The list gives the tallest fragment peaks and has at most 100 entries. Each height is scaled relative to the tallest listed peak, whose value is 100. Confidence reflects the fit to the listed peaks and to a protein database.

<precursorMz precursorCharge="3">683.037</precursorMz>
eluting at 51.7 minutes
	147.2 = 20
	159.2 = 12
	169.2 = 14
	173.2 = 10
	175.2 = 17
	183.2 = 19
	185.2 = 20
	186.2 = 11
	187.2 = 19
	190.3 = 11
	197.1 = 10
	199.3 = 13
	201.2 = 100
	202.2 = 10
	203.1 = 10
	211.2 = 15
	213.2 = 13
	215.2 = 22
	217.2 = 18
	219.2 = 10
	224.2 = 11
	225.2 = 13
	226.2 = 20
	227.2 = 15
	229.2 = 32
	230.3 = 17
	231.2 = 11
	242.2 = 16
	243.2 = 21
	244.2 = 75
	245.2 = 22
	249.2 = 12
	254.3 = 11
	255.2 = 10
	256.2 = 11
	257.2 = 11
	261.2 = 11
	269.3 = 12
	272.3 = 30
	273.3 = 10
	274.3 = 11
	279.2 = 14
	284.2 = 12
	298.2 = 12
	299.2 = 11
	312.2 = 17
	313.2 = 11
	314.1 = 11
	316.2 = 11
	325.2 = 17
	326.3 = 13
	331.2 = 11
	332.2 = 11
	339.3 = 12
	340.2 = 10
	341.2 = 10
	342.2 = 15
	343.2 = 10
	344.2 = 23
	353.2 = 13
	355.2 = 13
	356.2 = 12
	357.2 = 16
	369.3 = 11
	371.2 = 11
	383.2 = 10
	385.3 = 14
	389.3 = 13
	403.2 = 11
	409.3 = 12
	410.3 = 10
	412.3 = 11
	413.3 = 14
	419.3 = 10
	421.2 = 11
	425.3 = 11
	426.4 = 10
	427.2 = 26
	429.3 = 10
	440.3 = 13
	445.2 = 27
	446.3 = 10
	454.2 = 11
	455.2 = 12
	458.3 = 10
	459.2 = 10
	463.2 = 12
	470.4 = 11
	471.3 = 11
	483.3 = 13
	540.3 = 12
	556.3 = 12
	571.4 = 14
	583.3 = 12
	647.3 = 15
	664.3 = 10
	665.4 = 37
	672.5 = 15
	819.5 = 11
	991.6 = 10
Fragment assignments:
m/z 201.2: a_2
m/z 244.2: y_2
m/z 229.2: b_2
m/z 445.2: b_4
m/z 427.2: b_4-H2O
m/z 344.2: b_3
m/z 226.2: y_2-H2O
m/z 147.2: y_1
m/z 357.2: y_3
m/z 672.5: y_6
m/z 571.4: y_5
m/z 540.3: b_5-H2O
m/z 339.3: y_3-H2O
m/z 316.2: a_3
m/z 819.5: y_7
m/z 470.4: y_4
m/z 446.3: b_4 isotope
m/z 991.6: y_9
Leading candidate: DIDTIQGALETAFTTLIPK
Certainty: 0.99
Mods: none
Matched intensity: 29%
Backbone bonds with an ion: 11 of 18
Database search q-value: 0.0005
Organism: Apis mellifera
Observed mass: 2046.089 Da
Order not shown by the fragments: D1-I2, I5-E10, T11-A12

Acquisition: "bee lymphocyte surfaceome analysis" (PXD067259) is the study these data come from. The biological source of the sample is Apis mellifera. The protease here was trypsin. MS2 spectra: HCD, acquired on Orbitrap Exploris 240. Low-resolution MS/MS; allow 0.5 m/z on fragment masses.